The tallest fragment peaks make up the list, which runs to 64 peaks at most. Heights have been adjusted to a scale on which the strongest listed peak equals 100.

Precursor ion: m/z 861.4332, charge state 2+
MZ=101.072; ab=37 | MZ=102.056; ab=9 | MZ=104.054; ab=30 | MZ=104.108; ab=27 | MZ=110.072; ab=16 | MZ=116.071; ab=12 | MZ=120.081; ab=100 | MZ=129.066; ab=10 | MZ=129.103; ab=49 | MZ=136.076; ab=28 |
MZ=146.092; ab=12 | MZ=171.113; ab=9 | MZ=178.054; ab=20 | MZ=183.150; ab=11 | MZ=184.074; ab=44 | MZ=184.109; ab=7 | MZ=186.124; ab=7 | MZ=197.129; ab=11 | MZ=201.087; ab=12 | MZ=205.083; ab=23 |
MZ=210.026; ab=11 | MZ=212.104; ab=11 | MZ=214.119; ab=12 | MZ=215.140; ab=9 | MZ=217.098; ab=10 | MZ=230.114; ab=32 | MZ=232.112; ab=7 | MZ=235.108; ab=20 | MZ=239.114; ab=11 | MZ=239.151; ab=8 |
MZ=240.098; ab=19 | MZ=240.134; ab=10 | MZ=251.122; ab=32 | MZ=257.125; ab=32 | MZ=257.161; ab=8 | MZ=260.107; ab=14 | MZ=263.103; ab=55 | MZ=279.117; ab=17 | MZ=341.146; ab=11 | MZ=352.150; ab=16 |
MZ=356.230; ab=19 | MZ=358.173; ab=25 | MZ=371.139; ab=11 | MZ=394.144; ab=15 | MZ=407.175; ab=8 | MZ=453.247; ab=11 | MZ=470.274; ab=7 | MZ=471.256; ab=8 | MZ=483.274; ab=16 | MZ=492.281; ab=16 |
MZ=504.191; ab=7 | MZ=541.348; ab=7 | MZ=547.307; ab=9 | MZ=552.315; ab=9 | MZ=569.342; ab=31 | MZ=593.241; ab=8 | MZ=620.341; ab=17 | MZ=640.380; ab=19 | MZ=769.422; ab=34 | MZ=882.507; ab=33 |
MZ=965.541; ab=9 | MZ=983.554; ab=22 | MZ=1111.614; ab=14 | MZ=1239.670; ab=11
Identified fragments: y2 205.083; y3 352.150; b2 257.161; b3 356.230; b4 470.274; b5 569.342; b6 640.380; b7 769.422; b8 882.507; b9 983.554; b9^2 492.281; b10 1111.614; b11 1239.670; b11^2 620.341; y5-18 593.241; b2-18 239.151; b2-17 240.134; b4-17 453.247; b5-17 552.315; b9-18 965.541; b9-18^2 483.274; b10-18^2 547.307; a5 541.348; VA internal 171.113; VN-28 internal 186.124; LT-18 internal 197.129; AE internal 201.087; TQ-18 internal 212.104; VN internal 214.119; LT internal 215.140; TQ internal 230.114; QM-28 internal 232.112; FD-28 internal 235.108; MF-28 internal 251.122; QQ internal 257.125; QM internal 260.107; FD internal 263.103; MF internal 279.117; TQQ internal 358.173; MFD internal 394.144; QMF internal 407.175; LTQQ internal 471.256; immonium Q 101.072; immonium E 102.056; immonium M 104.054; immonium F 120.081
Rank 1: KQVNVAELTQQMFDA (0.99)
Molecular formula: C74H120N20O25S
Precursor mass error: +3.7 ppm
Intensity explained: 73%
Precursor neutral mass: 1720.852 Da

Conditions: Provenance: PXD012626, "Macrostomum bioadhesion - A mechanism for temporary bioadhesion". Sample source (organism): Macrostomum lignano. The study identifies the proteins behind temporary adhesion in the flatworm Macrostomum lignano. Adhesive footprints from intact and tail-amputated worms, deglycosylated tail tissue, and lectin PNA pull-downs with blocked-lectin controls were analysed by LC-MS/MS after digestion with different proteases. Sample details: strain: DV1; material: tail tissue; extract: deglycosylated. Enzyme: Lys-N. The instrument in this experiment was Q Exactive; ions were fragmented by HCD.